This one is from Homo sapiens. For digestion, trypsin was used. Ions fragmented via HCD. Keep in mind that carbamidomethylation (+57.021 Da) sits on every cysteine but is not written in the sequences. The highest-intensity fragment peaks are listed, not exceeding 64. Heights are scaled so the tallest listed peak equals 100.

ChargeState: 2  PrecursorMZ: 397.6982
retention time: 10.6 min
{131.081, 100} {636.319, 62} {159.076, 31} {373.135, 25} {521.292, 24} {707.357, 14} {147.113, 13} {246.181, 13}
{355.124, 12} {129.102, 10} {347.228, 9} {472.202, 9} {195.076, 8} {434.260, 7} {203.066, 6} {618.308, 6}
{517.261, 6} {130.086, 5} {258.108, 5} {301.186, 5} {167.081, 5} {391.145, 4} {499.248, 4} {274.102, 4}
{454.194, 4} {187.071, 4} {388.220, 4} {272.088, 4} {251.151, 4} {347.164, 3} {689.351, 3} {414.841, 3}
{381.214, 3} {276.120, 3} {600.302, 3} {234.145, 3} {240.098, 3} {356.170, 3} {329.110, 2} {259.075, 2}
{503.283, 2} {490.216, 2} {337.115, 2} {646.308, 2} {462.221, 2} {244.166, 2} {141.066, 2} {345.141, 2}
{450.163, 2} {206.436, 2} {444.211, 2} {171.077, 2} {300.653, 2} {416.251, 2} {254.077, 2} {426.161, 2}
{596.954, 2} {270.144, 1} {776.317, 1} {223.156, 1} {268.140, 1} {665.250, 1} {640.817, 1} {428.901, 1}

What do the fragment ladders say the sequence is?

With a charge of 2+, the precursor at m/z 397.6982 amounts to 793.382 Da as a neutral molecule.

y series from the C-terminal end, starting value H2O + H+ (19.018):
y1 147.113: +128.095 = K
y2 246.181: +99.068 = V
y3 347.228: +101.047 = T
y4 434.260: +87.032 = S
y5 521.292: +87.032 = S
y6 636.319: +115.027 = D
y7 707.357: +71.038 = A
Intact peptide (MH+) less the final y ion: 87.03 = S

Start at 1.007 (a proton) and follow the b series from the N-terminus:
b2 159.076: +158.069 = a gap that could be A + S, or G + T
b3 274.102: +115.026 = D

So the match is SADSSTVK, and its mass works out to 793.382 Da.

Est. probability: 99%
Explained peaks: 129.102 (y_1-H2O), 130.086 (y_1-NH3), 131.081 (a_2), 141.066 (b_2-H2O), 147.113 (y_1), 159.076 (b_2), 187.071 (internal AD), 203.066 (internal DS), 246.181 (y_2), 258.108 (internal SST-H2O), 274.102 (b_3), 276.120 (internal SST), 347.228 (y_3), 391.145 (internal DSST), 416.251 (y_4-H2O), 434.260 (y_4), 503.283 (y_5-H2O), 521.292 (y_5), 618.308 (y_6-H2O), 636.319 (y_6), 689.351 (y_7-H2O), 707.357 (y_7)